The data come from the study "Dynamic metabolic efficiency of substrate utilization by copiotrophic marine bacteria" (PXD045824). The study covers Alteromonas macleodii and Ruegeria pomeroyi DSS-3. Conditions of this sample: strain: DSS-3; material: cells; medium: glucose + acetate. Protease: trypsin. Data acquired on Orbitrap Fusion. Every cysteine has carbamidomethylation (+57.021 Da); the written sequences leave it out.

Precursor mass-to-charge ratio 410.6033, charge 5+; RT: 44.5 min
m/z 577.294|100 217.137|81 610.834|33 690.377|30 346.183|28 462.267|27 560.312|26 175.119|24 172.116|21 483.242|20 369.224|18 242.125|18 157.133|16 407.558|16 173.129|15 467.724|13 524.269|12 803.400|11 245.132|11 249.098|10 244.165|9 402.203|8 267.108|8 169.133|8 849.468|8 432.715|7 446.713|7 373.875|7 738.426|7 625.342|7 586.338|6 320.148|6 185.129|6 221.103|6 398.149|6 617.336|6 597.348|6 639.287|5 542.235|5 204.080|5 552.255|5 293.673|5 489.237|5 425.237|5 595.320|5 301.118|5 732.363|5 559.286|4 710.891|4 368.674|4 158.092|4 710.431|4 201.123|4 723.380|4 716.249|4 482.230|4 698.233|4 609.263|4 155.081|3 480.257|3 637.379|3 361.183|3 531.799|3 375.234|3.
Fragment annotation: 175.12: y1, 346.18: y3, 483.24: y4, 242.13: y4 2+, 849.47: y8, 425.24: y8 2+, 531.80: y10 2+, 560.31: y11 2+, 373.88: y11 3+, 610.83: y12 2+, 407.56: y12 3+, 710.89: y14 2+, 398.15: b3, 716.25: b6, 158.09: y1-NH3, 698.23: b6-H2O
Interpretation: MEHCASLTGGRPGVLHGNR
ID confidence: 99%
Mods: only the fixed ones; Theoretical neutral mass: 2047.9792 Da; Share of listed intensity explained: 28%; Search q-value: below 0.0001; Species: Ruegeria pomeroyi; Stretches of unproven order: M1-H3, C4-A5, G10-R11, P12-L15, G17-N18
Another precursor seems to contribute: MIDSSIR (2+, m/z 411.21): 245.13: b2, 375.23: y3, 462.27: y4, 577.29: y5, 690.38: y6